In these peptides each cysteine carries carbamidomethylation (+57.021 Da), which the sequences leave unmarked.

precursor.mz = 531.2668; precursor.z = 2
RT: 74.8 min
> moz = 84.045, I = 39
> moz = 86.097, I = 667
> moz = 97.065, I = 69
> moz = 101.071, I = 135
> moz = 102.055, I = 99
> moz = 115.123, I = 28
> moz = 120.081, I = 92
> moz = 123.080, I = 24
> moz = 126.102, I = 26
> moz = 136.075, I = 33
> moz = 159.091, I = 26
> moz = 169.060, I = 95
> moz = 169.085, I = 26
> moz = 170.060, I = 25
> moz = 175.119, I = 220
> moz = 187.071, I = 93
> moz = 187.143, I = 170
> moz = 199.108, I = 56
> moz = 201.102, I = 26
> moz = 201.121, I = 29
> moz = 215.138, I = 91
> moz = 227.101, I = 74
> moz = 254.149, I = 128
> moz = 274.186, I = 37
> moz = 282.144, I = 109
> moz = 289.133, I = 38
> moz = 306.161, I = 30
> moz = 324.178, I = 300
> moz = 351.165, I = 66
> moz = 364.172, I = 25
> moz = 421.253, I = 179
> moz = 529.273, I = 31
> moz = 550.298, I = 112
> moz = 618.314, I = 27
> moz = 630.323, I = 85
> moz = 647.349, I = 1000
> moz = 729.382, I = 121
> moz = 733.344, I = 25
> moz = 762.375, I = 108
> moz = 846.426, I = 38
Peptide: EGLDPEFVR
Match confidence: very strong
Modifications: none
Formula: C47H72N12O16
Monoisotopic mass: 1060.5189 Da
Precursor mass error: +0.1 ppm
Share of listed intensity explained: 73%
Bonds covered: 7 of 8
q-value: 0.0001
From protein: Uncharacterized protein (CHLRE_05g240850v5, A8J841)
Position in protein: 188-196
Residues whose order the peaks leave open: E1-G2
Matched peaks:
m/z 175.119: y1
m/z 274.186: y2
m/z 421.253: y3
m/z 550.298: y4
m/z 647.349: y5
m/z 324.178: y5²⁺
m/z 762.375: y6
m/z 187.071: b2
m/z 630.323: y5-NH3
m/z 169.060: b2-H2O
m/z 282.144: b3-H2O
m/z 102.055: a1
m/z 199.108: internal PE-CO
m/z 227.101: internal PE
m/z 84.045: immonium E-H2O
m/z 86.097: immonium L/I
m/z 120.081: immonium F

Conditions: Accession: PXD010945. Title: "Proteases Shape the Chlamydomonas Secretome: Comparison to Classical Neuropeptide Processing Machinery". Organism: Chlamydomonas reinhardtii. The sample: material: soluble secretome of mating gametes; extract: SDS-PAGE gel slice, tryptic digest. Peptides were produced with trypsin as the protease. Source instrument: Orbitrap Fusion.